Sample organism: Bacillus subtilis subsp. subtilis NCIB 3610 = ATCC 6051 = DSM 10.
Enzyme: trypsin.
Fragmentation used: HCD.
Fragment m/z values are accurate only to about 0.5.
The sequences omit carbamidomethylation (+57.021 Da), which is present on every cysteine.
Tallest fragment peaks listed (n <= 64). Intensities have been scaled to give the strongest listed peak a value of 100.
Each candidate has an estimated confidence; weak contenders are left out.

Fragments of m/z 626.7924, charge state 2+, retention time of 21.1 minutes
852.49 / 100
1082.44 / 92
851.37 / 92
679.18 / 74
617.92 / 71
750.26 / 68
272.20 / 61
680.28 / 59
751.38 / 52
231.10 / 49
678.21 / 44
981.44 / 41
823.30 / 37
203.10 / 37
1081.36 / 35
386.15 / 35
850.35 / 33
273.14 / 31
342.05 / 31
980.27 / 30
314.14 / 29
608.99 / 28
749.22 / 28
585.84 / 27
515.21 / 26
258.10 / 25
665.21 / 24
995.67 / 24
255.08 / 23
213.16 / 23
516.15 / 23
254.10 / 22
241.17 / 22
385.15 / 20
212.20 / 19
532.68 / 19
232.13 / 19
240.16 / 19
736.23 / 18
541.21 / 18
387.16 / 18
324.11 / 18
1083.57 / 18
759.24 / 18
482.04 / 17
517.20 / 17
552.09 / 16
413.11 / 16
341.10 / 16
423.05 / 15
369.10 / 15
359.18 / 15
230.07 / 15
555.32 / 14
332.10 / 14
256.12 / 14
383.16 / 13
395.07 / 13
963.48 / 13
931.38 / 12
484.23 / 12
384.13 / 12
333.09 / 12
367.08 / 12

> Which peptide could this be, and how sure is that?
QETASALEM[+15.9949]EK
Match confidence: 0.99

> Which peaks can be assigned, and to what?
423.05 y3; 552.09 y4; 665.21 y5; 736.23 y6; 823.30 y7; 995.67 y9; 258.10 b2; 359.18 b3; 240.16 b2-H2O; 241.17 b2-NH3; 341.10 b3-H2O; 342.05 b3-NH3; 413.11 b4-NH3; 230.07 a2; 617.92 precursor-H2O++